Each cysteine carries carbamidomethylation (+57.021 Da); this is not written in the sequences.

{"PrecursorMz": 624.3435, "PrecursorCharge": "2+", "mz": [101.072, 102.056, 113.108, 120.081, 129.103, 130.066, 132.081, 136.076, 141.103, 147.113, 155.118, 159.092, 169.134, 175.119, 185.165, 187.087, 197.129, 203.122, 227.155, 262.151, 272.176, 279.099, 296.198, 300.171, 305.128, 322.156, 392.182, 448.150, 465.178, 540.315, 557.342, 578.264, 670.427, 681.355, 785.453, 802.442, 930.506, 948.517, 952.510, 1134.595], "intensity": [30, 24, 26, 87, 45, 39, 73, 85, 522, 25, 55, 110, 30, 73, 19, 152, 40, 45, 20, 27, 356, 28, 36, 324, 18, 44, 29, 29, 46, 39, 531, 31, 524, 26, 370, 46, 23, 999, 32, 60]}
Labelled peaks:
175.119: y1
262.151: y2
557.342: y5
670.427: y6
785.453: y7
948.517: y8
1134.595: y9
300.171: b2
578.264: b4
540.315: y5-NH3
930.506: y8-H2O
272.176: a2
169.134: PV-CO internal
197.129: PV internal
279.099: YD internal
296.198: PVV internal
392.182: YDL internal
465.178: WYD internal
136.076: immonium Y
159.092: immonium W
Candidate sequences:
#1 LWYDLPVVSR [confident]
Modifications: none | Chemical formula: C60H90N14O15 | Calculated monoisotopic mass: 1246.6710 Da | Error: +1.2 ppm | Share of listed intensity explained: 73% | Bond coverage: 7 of 9 | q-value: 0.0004 | Source protein: Uncharacterized protein (Tb09.160.1310, Q38FQ5) | Position in protein: 494-503 | Protein's organism: Trypanosoma brucei

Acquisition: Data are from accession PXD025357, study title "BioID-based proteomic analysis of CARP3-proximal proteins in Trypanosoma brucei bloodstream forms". Origin (species): Trypanosoma brucei. Sample details: material: cells; time: bloodstream form. The proteins underwent trypsin digestion. The spectra were recorded on Q Exactive. Multiply charged fragments may be listed at their singly charged m/z, since the data were charge-deconvoluted.